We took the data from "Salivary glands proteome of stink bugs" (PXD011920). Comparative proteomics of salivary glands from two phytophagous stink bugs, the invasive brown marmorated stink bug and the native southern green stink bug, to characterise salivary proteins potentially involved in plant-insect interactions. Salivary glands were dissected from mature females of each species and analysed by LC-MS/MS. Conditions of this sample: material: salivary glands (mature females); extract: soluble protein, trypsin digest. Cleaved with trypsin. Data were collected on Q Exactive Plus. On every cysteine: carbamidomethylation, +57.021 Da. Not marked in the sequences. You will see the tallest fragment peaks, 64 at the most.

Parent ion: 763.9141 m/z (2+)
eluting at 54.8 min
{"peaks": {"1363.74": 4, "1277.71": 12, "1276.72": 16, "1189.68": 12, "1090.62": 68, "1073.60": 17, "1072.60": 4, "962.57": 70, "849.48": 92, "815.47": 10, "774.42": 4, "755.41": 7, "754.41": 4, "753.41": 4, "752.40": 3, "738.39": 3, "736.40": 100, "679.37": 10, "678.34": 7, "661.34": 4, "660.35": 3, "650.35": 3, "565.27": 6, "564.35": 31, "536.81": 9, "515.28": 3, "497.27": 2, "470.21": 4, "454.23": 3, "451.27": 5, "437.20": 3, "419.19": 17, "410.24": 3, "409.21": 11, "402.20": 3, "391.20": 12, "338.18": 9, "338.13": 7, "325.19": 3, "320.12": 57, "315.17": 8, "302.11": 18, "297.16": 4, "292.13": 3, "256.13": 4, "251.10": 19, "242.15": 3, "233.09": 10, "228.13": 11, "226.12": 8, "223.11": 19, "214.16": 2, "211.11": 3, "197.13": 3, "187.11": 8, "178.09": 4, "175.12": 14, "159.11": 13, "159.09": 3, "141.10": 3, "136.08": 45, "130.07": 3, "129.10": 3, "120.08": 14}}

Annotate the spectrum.
175.12: y(1), 338.18: y(2), 451.27: y(3), 564.35: y(4), 679.37: y(5), 736.40: y(6), 849.48: y(7), 962.57: y(8), 1090.62: y(9), 1189.68: y(10), 1276.72: y(11), 251.10: b(2), 338.13: b(3), 437.20: b(4), 678.34: b(6), 1073.60: y(9)-NH3, 536.81: y(9)-H2O++, 233.09: b(2)-H2O, 320.12: b(3)-H2O, 419.19: b(4)-H2O, 223.11: a(2), 409.21: a(4), 650.35: a(6), 755.41: prec-NH3++, 159.11: internal SV-CO, 187.11: internal SV, 214.16: internal QL-CO, 228.13: internal VQ, 242.15: internal QL, 297.16: internal SVQ-H2O, 315.17: internal SVQ, 402.20: internal SSVQ, 136.08: imm. Y

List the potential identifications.
YSSVQLLGDLLYR
Probability correct: 99%

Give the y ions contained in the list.
y1, y2, y3, y4, y5, y6, y7, y8, y9, y10 and y11.

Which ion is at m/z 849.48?
m/z 849.48: y(7), the last 7 residues (LGDLLYR), charge 1+.